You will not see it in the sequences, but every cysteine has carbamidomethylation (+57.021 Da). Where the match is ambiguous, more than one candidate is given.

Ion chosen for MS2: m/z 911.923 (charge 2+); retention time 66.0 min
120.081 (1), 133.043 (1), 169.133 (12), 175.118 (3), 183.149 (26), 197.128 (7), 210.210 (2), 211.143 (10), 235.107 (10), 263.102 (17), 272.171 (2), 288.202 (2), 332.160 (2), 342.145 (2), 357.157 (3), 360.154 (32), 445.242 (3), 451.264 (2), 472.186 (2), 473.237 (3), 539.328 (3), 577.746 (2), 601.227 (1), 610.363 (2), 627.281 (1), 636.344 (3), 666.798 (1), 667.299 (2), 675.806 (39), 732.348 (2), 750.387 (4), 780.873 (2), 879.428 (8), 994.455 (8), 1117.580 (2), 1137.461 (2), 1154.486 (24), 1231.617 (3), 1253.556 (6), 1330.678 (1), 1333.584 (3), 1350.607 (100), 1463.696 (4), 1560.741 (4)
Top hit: DFPIPVCDENGQYLR, probability 0.99
Formula: C80H119N21O26S
Theoretical neutral mass: 1821.8356 Da
Intensity explained: 96%
Bond coverage: 12 of 14
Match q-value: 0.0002
Observed mass: 1821.831 Da
Peak labels: y1 at 175.118 | y2 at 288.202 | y3 at 451.264 | y5 at 636.344 | y6 at 750.387 | y7 at 879.428 | y8 at 994.455 | y9 at 1154.486 | y9^2+ at 577.746 | y10 at 1253.556 | y10^2+ at 627.281 | y11 at 1350.607 | y11^2+ at 675.806 | y12 at 1463.696 | y12^2+ at 732.348 | y13 at 1560.741 | y13^2+ at 780.873 | b2 at 263.102 | b3 at 360.154 | b4 at 473.237 | y9-NH3 at 1137.461 | y11-NH3 at 1333.584 | y11-H2O^2+ at 666.798 | y11-NH3^2+ at 667.299 | b3-H2O at 342.145 | a2 at 235.107 | a3 at 332.160 | a4 at 445.242 | internal PV-CO at 169.133 | internal PI-CO at 183.149 | internal PV at 197.128 | internal PI at 211.143 | internal PVC at 357.157 | internal PVCD at 472.186 | internal PVCDE at 601.227 | immonium F at 120.081 | immonium C(cam) at 133.043

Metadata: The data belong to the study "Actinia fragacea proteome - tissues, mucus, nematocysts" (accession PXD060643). In terms of species, the sample is from Actinia fragacea. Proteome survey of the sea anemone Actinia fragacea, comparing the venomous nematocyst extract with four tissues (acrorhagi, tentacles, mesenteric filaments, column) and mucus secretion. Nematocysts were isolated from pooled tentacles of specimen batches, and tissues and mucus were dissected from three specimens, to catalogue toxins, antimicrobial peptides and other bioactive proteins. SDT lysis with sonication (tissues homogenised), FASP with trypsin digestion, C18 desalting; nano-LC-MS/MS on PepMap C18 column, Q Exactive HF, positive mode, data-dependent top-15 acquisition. Conditions of this sample: material: nematocysts; extract: SDT buffer protein extract, trypsin digest. The digesting enzyme was trypsin. The instrument was Q Exactive HF.